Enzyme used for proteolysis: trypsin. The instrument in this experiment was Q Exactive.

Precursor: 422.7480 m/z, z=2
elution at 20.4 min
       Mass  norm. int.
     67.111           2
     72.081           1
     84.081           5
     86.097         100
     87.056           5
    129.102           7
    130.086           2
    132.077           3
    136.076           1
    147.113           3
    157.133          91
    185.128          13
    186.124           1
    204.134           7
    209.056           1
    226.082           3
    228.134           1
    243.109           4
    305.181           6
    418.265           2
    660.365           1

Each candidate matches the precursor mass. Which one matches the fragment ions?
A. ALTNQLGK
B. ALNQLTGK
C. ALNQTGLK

Candidate B.

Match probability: 99%
Peak assignments: {"immonium L/I": 86.097, "a2": 157.133, "b2": 185.128, "y2": 204.134, "y1-H2O": 129.102, "y3": 305.181, "immonium N": 87.056, "immonium K-NH3": 84.081, "int NQ": 243.109, "y1": 147.113, "y4": 418.265, "y1-NH3": 130.086, "y2-H2O": 186.124, "int LN": 228.134, "y6": 660.365}